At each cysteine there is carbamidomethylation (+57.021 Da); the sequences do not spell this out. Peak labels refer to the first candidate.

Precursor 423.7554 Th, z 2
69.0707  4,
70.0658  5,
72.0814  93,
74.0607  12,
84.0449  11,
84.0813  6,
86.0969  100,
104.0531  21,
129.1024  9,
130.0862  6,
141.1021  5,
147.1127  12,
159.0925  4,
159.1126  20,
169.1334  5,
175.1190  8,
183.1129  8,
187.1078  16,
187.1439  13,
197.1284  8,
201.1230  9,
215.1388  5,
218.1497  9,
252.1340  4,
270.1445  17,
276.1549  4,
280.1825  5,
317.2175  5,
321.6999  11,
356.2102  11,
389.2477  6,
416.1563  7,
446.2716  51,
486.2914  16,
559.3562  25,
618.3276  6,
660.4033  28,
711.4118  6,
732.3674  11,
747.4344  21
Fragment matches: 175.1190 y1 | 389.2477 y3 | 446.2716 y4 | 559.3562 y5 | 280.1825 y5^2+ | 660.4033 y6 | 747.4344 y7 | 187.1078 b2 | 321.6999 y6-18^2+ | 270.1445 b3-18 | 159.1126 a2 | 187.1439 int. TL-28 | 197.1284 int. TL-18 | 215.1388 int. TL | 72.0814 V immonium | 74.0607 T immonium | 86.0969 L/I immonium
Peptide candidates:
1. VSTLGTLR (secure, 99%)
Modified residues: none
Elemental formula: C36H67N11O12
Precursor error: -1.0 ppm
Share of listed intensity explained: 71%
Bonds covered: 6 of 7
Measured neutral mass: 845.496 Da
Order not fixed by the main ion series: T6-L7

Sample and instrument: In terms of species, the sample is from Nezara viridula. Sample conditions: material: salivary glands; sex and stage: mature female; extract: soluble protein extract, trypsin digest. Protease: trypsin. Mass spectrometer used: Q Exactive Plus.